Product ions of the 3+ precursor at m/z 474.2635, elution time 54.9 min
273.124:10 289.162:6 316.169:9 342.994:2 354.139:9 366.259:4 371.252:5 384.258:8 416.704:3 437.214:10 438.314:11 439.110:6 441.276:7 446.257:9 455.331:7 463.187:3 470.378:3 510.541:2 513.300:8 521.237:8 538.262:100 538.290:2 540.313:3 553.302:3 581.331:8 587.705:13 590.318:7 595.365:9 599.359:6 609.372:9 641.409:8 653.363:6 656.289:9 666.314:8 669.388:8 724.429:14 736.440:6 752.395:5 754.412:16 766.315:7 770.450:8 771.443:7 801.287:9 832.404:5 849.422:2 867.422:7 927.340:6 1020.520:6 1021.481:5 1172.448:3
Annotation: y3 +FDR at 437.21; y4 +T at 538.26; y6 +TI at 752.40; y7 +D at 867.42; b4 at 384.26; b5 +G at 441.28; b7 +ID at 669.39; b8 +T at 770.45; y2-NH3 at 273.12; y4-NH3 at 521.24; y7-H2O at 849.42; y9-NH3 at 1020.52
Interpretation: ALKAGIDTITFDR, probability 0.99
Mods: none
Elemental formula: C63H105N17O20
Theoretical neutral mass: 1419.7722 Da
Intensity explained: 41%
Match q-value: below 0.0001
Species: Flavobacterium johnsoniae
Observed mass: 1419.769 Da
Residues whose order the peaks leave open: A1-A4, F11-R13

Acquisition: This one is from Flavobacterium johnsoniae. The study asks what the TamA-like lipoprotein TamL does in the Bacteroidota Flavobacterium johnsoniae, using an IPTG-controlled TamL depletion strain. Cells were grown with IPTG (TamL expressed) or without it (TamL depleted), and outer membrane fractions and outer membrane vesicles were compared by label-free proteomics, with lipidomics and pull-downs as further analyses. Conditions of this sample: medium: CYE medium. Protease for the digest: trypsin. The instrument used was timsTOF Pro.